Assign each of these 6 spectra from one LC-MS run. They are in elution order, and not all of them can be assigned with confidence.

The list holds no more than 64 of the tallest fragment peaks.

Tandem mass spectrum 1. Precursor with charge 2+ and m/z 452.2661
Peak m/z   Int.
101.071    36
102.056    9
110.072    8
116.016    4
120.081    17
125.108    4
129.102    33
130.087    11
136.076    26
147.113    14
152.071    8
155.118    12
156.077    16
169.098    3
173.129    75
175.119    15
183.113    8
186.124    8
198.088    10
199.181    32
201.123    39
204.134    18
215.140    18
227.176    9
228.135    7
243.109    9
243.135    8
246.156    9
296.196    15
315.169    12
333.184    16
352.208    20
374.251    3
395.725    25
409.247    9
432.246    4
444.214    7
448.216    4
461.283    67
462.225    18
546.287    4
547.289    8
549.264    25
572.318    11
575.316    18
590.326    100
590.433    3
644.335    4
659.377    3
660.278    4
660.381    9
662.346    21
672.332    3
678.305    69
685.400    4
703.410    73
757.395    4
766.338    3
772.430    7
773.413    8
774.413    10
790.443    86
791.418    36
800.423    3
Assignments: y1 +K at 147.113 | y3 +AR at 374.251 | y4 +S at 461.283 | y5 +E at 590.326 | y6 +L at 703.410 | y6^2+ at 352.208 | y7 +S at 790.443 | y7^2+ at 395.725 | b2 +LS at 201.123 | y1-H2O at 129.102 | y1-NH3 at 130.087 | y5-H2O at 572.318 | y6-H2O at 685.400 | y7-H2O at 772.430 | y7-NH3 at 773.413 | b2-H2O at 183.113 | b3-H2O at 296.196 | a2 at 173.129 | int. LE-CO at 215.140 | int. LE at 243.135 | imm. E at 102.056
Best hit: LSLESARK - confident, 98%
Calculated mass: 902.5185 Da | Protein's organism: Clostridioides difficile

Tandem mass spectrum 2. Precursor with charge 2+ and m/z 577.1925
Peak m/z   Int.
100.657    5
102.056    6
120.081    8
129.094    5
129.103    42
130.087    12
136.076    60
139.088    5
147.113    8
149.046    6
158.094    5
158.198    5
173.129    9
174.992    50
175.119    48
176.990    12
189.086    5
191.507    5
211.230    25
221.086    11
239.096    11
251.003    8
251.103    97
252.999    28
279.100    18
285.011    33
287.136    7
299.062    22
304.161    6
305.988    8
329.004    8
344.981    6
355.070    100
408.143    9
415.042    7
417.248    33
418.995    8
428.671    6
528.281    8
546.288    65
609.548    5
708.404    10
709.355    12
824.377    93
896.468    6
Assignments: none made
Best hit: unknown

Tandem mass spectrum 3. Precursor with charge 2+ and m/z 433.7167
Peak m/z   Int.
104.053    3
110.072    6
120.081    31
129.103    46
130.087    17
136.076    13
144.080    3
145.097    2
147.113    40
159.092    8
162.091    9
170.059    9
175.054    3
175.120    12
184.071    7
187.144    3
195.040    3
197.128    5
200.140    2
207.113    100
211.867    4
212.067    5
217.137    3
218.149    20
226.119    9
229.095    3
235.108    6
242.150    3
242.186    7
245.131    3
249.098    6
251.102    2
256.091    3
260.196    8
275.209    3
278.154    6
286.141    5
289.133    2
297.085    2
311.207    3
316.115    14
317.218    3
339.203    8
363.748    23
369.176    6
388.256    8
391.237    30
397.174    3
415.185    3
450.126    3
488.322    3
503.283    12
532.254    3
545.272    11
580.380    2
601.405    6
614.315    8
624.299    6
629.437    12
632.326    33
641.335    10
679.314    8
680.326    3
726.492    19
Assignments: y1 +K at 147.113 | y2 +A at 218.149 | y3 +V at 317.218 | y4 +A at 388.256 | y5 +D at 503.283 | y6 +E at 632.326 | b2 +SF at 235.108 | y1-H2O at 129.103 | y1-NH3 at 130.087 | y2-H2O at 200.140 | y6-H2O at 614.315 | a2 at 207.113 | int. AVA at 242.150 | int. DAV at 286.141 | int. EDA at 316.115 | int. EDAV at 415.185 | imm. F at 120.081
Best hit: SFEDAVAK - fairly confident, 95%
Calculated mass: 865.4181 Da | Protein's organism: Clostridioides difficile

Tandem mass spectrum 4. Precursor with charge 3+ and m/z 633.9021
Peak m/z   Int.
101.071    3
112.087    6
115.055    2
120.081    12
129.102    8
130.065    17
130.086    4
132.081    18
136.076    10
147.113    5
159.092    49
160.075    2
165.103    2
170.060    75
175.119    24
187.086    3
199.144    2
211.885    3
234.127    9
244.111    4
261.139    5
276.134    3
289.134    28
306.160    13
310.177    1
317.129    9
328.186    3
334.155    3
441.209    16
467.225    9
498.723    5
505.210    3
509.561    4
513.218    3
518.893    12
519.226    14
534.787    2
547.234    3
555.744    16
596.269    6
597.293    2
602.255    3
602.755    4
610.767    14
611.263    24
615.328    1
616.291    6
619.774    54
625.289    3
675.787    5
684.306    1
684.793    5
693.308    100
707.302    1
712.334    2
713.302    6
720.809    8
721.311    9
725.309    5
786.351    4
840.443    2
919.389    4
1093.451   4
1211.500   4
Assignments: none made
Best hit: not identified

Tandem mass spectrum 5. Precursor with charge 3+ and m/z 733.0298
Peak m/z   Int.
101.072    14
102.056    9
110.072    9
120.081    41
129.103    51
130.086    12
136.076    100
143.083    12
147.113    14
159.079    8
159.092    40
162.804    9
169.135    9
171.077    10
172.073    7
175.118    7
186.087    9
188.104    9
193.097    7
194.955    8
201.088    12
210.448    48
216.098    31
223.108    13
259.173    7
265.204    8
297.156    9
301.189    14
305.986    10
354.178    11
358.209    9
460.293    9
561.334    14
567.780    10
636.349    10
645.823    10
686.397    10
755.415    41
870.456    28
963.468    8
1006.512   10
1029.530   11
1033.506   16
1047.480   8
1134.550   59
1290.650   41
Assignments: none made
Best hit: no peptide assigned

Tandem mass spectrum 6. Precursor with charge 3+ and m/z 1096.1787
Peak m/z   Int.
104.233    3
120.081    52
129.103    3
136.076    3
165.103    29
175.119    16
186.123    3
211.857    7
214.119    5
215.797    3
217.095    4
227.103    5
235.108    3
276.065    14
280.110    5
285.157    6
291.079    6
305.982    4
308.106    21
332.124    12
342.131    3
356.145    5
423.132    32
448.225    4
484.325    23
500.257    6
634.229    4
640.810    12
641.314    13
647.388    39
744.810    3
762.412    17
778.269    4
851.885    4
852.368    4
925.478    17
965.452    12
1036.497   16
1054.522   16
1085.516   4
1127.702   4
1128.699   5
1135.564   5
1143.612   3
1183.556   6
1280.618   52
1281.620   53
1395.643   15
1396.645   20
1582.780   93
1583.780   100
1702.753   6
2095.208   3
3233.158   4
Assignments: none made
Best hit: unassigned

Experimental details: Sample source (organism): Clostridioides difficile 630. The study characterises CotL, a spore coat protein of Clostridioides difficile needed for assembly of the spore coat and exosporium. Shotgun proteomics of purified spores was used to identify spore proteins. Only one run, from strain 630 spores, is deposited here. Sample details: strain: 630; material: spores; extract: total spore proteins, urea 8 M. Protein digestion was performed with trypsin. Precursors were fragmented using HCD; instrument: Q Exactive HF.